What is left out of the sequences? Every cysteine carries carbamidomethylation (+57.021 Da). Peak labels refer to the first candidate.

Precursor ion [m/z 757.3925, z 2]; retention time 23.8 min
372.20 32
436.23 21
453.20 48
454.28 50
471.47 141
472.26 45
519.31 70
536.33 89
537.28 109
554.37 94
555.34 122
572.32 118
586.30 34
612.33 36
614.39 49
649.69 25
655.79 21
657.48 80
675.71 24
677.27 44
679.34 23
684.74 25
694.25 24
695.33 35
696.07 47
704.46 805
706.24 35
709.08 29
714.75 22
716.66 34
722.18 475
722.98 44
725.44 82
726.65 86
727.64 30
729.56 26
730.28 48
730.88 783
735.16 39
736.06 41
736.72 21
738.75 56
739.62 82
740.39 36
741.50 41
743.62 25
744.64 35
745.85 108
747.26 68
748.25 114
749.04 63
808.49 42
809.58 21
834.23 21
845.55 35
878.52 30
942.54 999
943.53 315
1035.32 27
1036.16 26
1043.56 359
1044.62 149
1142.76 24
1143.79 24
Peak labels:
- b4+, 372.20
- b5-H2O+, 453.20
- b5-NH3+, 454.28
- b6-H2O+, 554.37
- b6-NH3+, 555.34
- b6+, 572.32
- y7+, 845.55
- y8+, 942.54
- y8+ 13C, 943.53
- y9+, 1043.56
- y9+ 13C, 1044.62
Proposed sequence: TVGNVTPPAQM(ox)VQR
Chance of being right: 0.99
Alternatives: none close
PTMs: oxidation on M11
Mass error: -0.9 ppm
Backbone bonds with an ion: 4 of 13
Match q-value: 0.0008
From protein: RNA binding motif protein 7 (Rbm7, A0A8I6ACC7)
Organism: Rattus norvegicus
Precursor neutral mass: 1512.770 Da
Residues the ladder does not order: T1-N4, P8-R14

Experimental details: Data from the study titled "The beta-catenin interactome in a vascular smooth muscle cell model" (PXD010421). The analysed material came from Rattus norvegicus. Digestion of the proteins employed trypsin. Fragmentation by CID; spectra measured on LTQ Orbitrap Elite. Fragment tolerance: 0.5 m/z.